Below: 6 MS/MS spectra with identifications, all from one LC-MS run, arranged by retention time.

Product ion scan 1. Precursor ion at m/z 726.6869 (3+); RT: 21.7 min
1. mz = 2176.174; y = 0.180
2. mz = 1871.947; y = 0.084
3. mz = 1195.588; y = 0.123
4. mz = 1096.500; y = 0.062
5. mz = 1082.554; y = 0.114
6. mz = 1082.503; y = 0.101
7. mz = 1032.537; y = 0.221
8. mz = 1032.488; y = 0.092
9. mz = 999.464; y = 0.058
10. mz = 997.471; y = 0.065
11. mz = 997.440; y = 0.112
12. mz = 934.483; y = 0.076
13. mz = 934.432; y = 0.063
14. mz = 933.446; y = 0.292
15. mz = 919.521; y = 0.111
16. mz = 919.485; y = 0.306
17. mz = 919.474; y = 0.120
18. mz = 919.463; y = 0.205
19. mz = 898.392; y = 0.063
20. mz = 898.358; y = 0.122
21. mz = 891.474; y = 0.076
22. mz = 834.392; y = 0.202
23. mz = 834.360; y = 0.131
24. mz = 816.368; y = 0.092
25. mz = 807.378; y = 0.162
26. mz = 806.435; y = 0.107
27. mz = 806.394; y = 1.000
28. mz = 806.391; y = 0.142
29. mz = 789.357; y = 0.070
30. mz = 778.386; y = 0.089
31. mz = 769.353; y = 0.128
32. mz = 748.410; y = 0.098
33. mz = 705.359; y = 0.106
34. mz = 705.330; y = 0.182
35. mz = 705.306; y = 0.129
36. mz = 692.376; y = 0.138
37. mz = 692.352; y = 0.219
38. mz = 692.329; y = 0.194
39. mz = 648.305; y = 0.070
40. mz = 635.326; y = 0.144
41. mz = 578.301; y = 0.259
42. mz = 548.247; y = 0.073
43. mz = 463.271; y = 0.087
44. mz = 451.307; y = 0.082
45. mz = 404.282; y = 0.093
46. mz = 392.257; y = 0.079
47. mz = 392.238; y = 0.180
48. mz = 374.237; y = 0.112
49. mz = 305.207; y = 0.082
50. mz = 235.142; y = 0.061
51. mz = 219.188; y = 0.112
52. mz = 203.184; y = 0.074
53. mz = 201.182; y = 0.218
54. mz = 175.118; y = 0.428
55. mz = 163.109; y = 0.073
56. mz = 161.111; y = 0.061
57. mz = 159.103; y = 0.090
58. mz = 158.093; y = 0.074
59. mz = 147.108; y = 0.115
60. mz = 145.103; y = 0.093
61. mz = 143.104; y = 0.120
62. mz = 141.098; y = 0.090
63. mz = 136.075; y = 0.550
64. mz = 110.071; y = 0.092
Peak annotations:
136.075,Imm-Y
158.093,y1-NH3
175.118,y1
392.238,b1
548.247,y4-NH3
578.301,b3
648.305,y5-CH4SO
692.352,b4
705.330,y6-CH4SO
789.357,b5-NH3
806.394,b5
891.474,a6
898.358,y7
919.474,b6
997.440,y8
1082.554,b7
1096.500,y9
Assignment: (+304.21)-SADNNLYVVEGM(+15.99)QFDR, secure

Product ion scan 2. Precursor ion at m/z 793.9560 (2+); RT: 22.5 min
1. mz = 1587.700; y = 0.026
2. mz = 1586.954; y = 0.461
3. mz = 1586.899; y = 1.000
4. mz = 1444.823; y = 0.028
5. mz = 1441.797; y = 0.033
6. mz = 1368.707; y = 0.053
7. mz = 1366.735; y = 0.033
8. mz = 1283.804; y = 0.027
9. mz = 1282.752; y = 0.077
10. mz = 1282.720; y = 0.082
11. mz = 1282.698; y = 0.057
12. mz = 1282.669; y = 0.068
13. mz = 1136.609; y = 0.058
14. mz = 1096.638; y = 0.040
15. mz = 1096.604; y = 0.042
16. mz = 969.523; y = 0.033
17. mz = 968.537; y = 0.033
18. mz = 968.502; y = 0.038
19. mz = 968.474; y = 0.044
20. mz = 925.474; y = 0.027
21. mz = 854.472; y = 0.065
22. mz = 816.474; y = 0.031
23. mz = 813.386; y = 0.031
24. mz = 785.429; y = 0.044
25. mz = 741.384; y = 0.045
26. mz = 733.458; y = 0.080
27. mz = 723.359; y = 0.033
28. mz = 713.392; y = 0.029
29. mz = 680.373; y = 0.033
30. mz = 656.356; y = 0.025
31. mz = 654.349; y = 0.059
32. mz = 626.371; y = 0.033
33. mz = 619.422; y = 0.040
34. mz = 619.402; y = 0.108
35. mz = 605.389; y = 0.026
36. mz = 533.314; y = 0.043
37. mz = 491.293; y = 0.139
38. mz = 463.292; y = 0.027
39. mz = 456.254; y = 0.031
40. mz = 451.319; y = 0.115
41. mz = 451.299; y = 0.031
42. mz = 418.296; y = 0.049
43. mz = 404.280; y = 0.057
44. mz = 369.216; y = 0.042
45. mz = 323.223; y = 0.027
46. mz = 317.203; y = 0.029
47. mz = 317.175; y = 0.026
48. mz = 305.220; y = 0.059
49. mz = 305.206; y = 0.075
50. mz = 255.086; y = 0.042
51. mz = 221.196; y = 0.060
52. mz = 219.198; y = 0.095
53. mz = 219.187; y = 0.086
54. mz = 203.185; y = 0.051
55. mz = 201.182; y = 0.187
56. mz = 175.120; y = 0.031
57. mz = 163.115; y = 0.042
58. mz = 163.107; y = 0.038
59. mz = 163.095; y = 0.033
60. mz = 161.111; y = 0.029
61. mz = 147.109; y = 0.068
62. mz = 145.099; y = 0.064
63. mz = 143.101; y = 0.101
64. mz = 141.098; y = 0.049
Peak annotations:
451.319,y1
463.292,a1
491.293,b1
619.402,y3
626.371,a2
654.349,b2
713.392,a3
733.458,y4
741.384,b3
854.472,b4
968.502,b5
1096.638,y7
1136.609,b7
Assignment: (+304.21)-WYSLNPAK(+304.21), secure

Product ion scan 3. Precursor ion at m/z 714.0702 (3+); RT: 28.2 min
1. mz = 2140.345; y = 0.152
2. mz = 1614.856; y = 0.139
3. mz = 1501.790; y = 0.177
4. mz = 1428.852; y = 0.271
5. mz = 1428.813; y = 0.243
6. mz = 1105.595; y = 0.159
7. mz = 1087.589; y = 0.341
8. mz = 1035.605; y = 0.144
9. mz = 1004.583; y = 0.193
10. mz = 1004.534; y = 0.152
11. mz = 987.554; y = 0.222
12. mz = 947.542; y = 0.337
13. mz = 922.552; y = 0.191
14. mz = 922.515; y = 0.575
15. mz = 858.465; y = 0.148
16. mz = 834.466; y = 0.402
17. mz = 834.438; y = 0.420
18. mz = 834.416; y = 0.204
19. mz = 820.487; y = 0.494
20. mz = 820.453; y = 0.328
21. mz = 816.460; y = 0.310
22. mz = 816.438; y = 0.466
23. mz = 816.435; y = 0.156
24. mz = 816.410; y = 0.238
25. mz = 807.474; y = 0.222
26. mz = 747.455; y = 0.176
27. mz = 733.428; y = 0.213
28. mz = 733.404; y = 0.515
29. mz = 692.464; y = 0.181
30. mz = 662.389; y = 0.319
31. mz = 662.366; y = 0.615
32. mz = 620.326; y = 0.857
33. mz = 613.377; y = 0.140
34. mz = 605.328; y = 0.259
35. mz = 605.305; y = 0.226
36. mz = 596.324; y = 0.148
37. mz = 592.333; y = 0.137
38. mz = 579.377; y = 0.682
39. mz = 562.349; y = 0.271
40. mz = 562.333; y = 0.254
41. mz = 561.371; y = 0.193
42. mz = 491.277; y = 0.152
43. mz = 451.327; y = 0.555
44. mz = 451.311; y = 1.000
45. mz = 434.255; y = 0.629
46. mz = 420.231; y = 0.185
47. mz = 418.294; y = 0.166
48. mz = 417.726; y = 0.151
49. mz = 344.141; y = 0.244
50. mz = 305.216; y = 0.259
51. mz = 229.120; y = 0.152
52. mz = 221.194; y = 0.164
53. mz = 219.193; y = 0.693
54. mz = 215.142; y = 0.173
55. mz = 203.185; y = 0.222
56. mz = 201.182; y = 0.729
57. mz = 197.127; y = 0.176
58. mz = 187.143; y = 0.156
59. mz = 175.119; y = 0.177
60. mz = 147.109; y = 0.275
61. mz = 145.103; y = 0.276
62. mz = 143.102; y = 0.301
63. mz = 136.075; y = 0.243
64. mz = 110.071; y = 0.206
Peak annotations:
434.255,b1
451.311,y1
491.277,b2
562.349,y2-NH3
579.377,y2
592.333,a3
620.326,b3
692.464,y3
733.404,b4
807.474,y4
816.438,b5-H2O
816.460,y12-H2O²⁺
834.438,b5
922.515,y5
947.542,b6
1035.605,y6
1087.589,b8-H2O
1105.595,b8
Assignment: (+304.21)-EGELTIGTIDDIQK(+304.21), secure

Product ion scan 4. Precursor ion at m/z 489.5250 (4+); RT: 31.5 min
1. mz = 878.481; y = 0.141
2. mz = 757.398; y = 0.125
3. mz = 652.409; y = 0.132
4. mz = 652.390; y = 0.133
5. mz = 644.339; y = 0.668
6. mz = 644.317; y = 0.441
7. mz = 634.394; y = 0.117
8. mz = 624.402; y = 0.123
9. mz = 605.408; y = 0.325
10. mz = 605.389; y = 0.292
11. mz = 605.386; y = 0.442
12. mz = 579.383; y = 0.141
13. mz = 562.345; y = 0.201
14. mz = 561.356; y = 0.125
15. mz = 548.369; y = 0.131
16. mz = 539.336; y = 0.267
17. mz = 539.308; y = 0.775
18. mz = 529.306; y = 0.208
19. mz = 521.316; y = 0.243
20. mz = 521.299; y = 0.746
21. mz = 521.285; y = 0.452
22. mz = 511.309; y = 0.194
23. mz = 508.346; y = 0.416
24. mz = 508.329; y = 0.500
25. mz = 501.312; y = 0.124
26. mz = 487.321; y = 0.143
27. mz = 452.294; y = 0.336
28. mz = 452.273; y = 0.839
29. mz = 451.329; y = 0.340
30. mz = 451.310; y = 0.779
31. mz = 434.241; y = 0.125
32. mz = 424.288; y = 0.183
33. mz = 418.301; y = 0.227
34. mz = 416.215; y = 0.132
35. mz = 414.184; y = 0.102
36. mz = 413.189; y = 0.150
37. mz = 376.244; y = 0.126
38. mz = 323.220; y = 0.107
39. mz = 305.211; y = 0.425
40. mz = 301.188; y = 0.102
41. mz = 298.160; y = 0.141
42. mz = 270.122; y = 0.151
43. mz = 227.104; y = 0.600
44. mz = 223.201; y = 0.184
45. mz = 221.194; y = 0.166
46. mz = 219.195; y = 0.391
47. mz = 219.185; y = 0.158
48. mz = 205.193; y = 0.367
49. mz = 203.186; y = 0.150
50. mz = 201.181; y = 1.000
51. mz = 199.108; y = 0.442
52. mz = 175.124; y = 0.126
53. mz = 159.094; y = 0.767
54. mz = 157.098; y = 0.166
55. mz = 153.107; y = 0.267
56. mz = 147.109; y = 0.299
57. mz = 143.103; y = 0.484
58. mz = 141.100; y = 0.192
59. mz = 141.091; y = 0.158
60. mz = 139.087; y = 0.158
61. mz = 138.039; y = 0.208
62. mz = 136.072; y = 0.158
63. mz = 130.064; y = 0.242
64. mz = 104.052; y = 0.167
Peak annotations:
159.094,Imm-W
305.211,intact tag
424.288,a1
451.310,y1
452.273,b1
508.346,y2
511.309,a2
521.299,b2-H2O
539.308,b2
605.389,y3
624.402,a3
634.394,b3-H2O
652.390,b3
878.481,b5
Assignment: (+304.21)-FSIPEWANTPGK(+304.21), secure

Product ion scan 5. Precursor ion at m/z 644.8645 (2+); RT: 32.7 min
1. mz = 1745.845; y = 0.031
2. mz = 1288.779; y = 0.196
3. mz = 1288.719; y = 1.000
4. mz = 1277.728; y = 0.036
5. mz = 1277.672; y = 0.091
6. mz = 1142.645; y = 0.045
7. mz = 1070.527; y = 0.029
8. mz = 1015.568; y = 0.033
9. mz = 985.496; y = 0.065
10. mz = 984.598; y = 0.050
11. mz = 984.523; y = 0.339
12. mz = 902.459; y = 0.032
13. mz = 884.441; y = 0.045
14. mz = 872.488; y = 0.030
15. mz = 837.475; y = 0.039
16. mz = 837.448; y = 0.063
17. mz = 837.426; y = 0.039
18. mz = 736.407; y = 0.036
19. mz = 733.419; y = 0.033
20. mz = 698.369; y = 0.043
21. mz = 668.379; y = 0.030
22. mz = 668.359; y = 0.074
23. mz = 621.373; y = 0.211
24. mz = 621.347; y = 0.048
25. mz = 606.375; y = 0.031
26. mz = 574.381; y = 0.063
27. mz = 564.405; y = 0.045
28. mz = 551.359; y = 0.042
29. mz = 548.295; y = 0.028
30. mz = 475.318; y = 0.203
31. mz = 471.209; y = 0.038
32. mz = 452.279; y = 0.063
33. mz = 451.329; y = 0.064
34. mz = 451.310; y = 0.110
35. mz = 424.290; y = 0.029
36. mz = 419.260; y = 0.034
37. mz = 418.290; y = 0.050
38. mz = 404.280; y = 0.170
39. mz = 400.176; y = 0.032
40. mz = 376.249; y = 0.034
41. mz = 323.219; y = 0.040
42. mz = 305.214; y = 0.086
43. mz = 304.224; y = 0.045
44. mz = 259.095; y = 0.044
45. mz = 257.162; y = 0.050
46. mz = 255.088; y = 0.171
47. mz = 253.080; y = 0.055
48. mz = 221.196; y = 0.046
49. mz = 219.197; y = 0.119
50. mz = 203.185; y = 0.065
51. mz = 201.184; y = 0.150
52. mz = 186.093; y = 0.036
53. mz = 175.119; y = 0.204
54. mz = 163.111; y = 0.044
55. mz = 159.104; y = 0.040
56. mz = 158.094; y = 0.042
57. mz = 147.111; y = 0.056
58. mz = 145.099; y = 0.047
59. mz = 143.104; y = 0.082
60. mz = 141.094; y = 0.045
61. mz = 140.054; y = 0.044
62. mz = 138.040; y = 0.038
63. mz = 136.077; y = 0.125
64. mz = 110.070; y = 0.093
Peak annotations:
158.094,y1-NH3
175.119,y1
257.162,y2-NH3
305.214,intact tag
424.290,a1
452.279,b1
621.373,y5
668.359,b3
736.407,y6
837.448,y7
884.441,b5-H2O
902.459,b5
1288.719,prec
Assignment: (+304.21)-FTDFSLVR, secure

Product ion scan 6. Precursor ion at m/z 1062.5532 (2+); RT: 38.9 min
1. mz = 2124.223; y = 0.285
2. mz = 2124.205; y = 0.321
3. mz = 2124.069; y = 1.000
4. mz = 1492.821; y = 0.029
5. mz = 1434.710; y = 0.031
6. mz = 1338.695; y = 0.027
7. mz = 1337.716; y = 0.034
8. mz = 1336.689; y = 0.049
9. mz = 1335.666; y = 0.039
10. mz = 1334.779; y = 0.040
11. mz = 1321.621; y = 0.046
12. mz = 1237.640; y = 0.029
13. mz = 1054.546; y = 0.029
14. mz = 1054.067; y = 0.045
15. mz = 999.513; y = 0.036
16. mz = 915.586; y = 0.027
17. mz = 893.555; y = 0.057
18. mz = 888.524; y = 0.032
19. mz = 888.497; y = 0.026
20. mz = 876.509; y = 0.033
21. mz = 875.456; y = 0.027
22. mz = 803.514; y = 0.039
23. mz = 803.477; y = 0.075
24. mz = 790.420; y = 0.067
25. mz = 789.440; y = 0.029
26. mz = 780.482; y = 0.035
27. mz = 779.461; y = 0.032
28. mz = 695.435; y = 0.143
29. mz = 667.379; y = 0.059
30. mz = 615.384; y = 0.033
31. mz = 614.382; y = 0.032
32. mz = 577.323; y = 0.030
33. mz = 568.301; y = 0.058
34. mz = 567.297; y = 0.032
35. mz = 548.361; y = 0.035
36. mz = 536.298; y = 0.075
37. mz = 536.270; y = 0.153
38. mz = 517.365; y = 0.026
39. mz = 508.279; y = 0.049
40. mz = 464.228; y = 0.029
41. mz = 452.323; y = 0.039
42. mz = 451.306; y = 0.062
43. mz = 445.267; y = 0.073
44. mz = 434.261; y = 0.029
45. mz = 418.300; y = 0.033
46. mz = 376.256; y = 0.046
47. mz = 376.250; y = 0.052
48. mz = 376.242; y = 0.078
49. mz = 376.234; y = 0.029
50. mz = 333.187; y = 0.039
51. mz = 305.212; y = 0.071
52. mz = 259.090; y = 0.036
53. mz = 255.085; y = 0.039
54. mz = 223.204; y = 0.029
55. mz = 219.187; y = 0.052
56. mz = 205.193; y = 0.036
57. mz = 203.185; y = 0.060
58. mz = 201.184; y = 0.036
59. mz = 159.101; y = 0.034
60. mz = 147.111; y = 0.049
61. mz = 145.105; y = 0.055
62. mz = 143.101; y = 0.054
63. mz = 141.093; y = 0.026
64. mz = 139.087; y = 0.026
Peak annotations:
305.212,intact tag
333.187,y3
376.250,b1
464.228,y4
508.279,a2
536.270,b2
577.323,y5
803.477,y7
888.497,b6
1321.621,b10
1335.666,y12
1434.710,b11
Assignment: (+304.21)-AC(+57.02)PGVVSC(+57.02)ADIIIMASR, probable

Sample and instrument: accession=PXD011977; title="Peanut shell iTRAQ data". In terms of species, the sample is from Arachis hypogaea. Sample conditions: run type: fraction series; material: shell; extract: high-pH reversed-phase peptide fraction; itraq channels: mixed treatment conditions. Peptides were generated by digestion with trypsin. Instrument for these spectra: TripleTOF 5600.